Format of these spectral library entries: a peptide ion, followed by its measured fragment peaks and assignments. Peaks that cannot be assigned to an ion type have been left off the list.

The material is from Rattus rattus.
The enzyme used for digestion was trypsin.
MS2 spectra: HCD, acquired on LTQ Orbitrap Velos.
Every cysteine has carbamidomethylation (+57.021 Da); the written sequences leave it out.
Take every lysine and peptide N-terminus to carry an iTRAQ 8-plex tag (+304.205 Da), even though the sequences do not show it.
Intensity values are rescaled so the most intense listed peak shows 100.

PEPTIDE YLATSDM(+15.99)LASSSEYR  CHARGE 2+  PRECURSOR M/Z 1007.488
102.055  8 [Imm-E]
112.087  13 [Imm-R-NH3]
136.076  100 [Imm-Y]
158.092  50 [y_1-NH3]
175.119  82 [y_1]
286.103  53 [int TSD-H2O]
304.112  12 [int TSD]
305.208  13 [whole tag]
321.156  43 [y_2-NH3]
338.182  73 [y_2]
440.278  46 [a_1]
467.227  12 [y_3]
468.272  77 [b_1]
553.361  8 [a_2]
554.256  15 [y_4]
581.357  18 [b_2]
641.290  15 [y_5]
652.391  8 [b_3]
P(correct): 99%

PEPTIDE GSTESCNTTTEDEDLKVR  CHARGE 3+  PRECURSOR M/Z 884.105
102.055  20 [Imm-E]
133.043  61 [Imm-C(cam)]
158.092  13 [y_1-NH3]
175.119  94 [y_1]
274.188  30 [y_2]
305.209  20 [whole tag]
362.231  90 [b_1]
410.288  48 [y_4^2]
421.269  18 [a_2]
431.251  27 [b_2-H2O]
449.263  50 [b_2]
532.302  32 [b_3-H2O]
550.313  49 [b_3]
651.360  24 [a_4]
661.342  19 [b_4-H2O]
679.354  100 [b_4]
706.474  22 [y_3]
738.401  13 [a_5]
748.377  41 [b_5-H2O]
766.386  51 [b_5]
819.569  70 [y_4]
898.417  19 [a_6]
926.417  17 [b_6]
927.432  13 [b_6+i]
934.596  18 [y_5]
1040.465  31 [b_7]
1063.638  29 [y_6]
1178.671  26 [y_7]
1307.690  13 [y_8]
1408.760  14 [y_9]
P(correct): 99%